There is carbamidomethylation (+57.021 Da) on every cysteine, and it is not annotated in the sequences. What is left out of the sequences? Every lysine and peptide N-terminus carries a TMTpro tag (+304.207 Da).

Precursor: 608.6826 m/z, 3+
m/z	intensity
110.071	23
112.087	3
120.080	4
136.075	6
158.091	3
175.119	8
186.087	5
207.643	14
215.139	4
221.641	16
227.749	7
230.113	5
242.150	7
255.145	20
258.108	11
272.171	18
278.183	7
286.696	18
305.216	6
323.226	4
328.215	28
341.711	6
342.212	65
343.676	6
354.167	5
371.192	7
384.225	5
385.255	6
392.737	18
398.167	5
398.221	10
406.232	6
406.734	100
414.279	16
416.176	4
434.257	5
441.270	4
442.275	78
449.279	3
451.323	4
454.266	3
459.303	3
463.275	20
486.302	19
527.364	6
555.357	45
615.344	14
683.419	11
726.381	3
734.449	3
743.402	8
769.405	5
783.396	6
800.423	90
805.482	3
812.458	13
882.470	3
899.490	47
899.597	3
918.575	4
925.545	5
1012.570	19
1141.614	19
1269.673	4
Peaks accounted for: 110.071 = immonium H | 112.087 = immonium R-NH3 | 158.091 = y1-NH3 | 175.119 = y1 | 186.087 = GQ internal | 215.139 = TL internal | 221.641 = b1++ | 230.113 = QE-CO internal | 242.150 = LQ internal | 255.145 = y2-NH3 | 258.108 = QE internal | 272.171 = y2 | 278.183 = b2++ | 305.216 = cleaved tag | 342.212 = b3++ | 371.192 = LQE internal | 385.255 = y3 | 398.221 = b4-NH3++ | 406.734 = b4++ | 414.279 = a1 | 416.176 = GQET internal | 442.275 = b1 | 454.266 = b5-H2O++ | 463.275 = b5++ | 486.302 = y4 | 527.364 = a2 | 555.357 = b2 | 615.344 = y5 | 683.419 = b3 | 726.381 = y6-NH3 | 743.402 = y6 | 783.396 = y7-NH3 | 800.423 = y7 | 812.458 = b4 | 882.470 = y8-NH3 | 899.490 = y8 | 925.545 = b5 | 1012.570 = y9 | 1141.614 = y10 | 1269.673 = y11
Candidates, best first:
#1 HLQELVGQETLPR: 99%
Formula: C74[13C]7H135N21[15N]2O24
Theoretical neutral mass: 1823.0226 Da
Explained intensity: 82%
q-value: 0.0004
Source protein: Negative elongation factor B (NELFB, Q8WX92)
Organism: Homo sapiens
Order not fixed by the main ion series: none

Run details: The sample was prepared from Homo sapiens. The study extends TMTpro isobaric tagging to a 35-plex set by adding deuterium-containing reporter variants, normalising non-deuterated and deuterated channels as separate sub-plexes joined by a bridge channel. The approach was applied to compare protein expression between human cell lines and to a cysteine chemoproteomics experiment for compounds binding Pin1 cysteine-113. Digestion: trypsin. These are HCD spectra.